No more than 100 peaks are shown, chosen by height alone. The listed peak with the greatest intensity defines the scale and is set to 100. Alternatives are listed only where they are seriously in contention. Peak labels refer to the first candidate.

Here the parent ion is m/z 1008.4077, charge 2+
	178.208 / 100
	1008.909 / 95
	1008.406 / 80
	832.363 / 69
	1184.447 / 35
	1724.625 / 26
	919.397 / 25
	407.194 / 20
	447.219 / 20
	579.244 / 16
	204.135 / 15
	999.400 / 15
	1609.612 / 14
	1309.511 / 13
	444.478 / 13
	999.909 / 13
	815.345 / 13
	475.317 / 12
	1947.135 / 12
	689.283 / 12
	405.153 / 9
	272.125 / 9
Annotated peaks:
204.135: y2 +GK
447.219: y4 +NE
832.363: y7 +PC(+57.02)Q
919.397: y8 +S
1309.511: y11 +C(+57.02)ET
1609.612: y14 +GDQ
1724.625: y15 +D
407.194: b3 +YKD
579.244: b5 +GD
1184.447: b10
815.345: y7-NH3
689.283: b6-H2O
999.400: prec-H2O^2+
1008.406: prec^2+
999.909: prec-H2O^2+ 13C
1008.909: prec^2+ 13C
First choice: YKDGDQC(+57.02)ETSPC(+57.02)QNEGK (99%)
Formula: C79H122N24O34S2; Measured neutral mass: 2014.801 Da; Order taken from the database: Y1-K2, G4-D5, C7-T9, P11-Q13, N14-E15, G16-K17

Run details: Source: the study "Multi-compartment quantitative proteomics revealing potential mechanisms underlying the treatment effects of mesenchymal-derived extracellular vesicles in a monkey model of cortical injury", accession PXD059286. The sample was prepared from Macaca mulatta. Recorded for this sample: material: depleted plasma; health: cortical injury of primary motor cortex; time: 14 days after injury (before second infusion). Protein digestion was performed with trypsin. How were the spectra acquired? On Orbitrap Fusion Lumos, using HCD.